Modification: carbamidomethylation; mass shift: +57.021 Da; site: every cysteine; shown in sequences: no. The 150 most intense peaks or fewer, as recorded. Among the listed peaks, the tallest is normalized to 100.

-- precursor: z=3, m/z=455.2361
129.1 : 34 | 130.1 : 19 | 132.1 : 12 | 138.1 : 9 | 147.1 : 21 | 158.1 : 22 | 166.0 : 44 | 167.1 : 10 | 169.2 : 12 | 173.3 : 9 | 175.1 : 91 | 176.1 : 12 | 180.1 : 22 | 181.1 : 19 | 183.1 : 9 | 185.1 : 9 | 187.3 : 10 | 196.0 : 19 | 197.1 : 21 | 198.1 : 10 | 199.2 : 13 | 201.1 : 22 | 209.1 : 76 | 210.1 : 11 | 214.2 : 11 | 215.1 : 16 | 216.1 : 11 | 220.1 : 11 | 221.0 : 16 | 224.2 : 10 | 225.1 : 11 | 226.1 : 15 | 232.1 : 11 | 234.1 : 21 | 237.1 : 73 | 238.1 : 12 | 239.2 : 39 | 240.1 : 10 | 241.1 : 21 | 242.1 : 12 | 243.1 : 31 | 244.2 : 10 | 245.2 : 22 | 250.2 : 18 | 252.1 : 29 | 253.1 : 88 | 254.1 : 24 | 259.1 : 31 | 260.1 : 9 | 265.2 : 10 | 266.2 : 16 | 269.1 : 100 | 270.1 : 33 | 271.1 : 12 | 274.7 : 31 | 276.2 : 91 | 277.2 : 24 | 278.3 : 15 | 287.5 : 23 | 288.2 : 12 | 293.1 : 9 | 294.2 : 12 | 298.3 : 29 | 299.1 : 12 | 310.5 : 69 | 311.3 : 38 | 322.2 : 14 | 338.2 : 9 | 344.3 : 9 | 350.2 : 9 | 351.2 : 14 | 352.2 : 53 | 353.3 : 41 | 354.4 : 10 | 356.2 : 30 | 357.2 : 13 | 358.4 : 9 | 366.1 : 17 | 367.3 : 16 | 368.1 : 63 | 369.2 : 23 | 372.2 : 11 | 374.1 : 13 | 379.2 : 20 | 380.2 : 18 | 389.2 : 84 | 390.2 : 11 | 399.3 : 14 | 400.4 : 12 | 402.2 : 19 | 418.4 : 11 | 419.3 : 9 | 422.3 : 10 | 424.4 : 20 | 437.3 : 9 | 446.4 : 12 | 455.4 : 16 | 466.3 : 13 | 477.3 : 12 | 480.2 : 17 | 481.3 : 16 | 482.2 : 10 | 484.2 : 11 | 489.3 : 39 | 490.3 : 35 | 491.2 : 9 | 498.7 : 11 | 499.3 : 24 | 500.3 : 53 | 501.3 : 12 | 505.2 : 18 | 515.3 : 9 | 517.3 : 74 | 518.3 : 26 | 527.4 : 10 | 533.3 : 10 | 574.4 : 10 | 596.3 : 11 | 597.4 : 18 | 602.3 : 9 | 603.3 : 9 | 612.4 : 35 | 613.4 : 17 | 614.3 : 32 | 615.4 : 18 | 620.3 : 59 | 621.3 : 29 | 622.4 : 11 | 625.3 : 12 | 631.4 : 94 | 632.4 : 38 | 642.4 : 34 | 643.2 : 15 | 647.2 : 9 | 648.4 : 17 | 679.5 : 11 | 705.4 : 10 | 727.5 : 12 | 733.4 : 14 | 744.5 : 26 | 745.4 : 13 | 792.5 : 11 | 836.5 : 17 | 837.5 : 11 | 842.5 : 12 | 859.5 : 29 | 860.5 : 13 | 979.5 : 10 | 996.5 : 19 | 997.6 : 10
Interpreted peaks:
175.1,y1
241.1,a2
253.1,b4²⁺
269.1,b2
276.2,y2
310.5,b5²⁺
350.2,b3-H2O
368.1,b3
369.2,b3 M+1
389.2,y3
390.2,y3 M+1
424.4,b7²⁺
505.2,b4
517.3,y4
518.3,y4 M+1
620.3,b5
621.3,b5 M+1
631.4,y5
632.4,y5 M+1
733.4,b6
744.5,y6
745.4,y6 M+1
859.5,y7
860.5,y7 M+1
996.5,y8
997.6,y8 M+1
Putative IDs:
1. MHVHN[+0.9840]INQITR [very strong, 98%]
Molecular formula: C57H94N20O17S
Monoisotopic mass: 1362.6827 Da
Intensity explained: 34%
Bond coverage: 9 of 10
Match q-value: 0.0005
Residues whose order the peaks leave open: M1-H2

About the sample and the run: Sample origin: Sus scrofa domesticus. The sample: strain: Yorkshire; material: seminal plasma extracellular vesicles; extract: ultracentrifugation-isolated vesicles, urea lysis, FASP trypsin digest. Peptides were generated by digestion with trypsin. Acquisition details: instrument Orbitrap Fusion, fragmentation HCD. The fragment scans are low resolution (about ±0.5 m/z).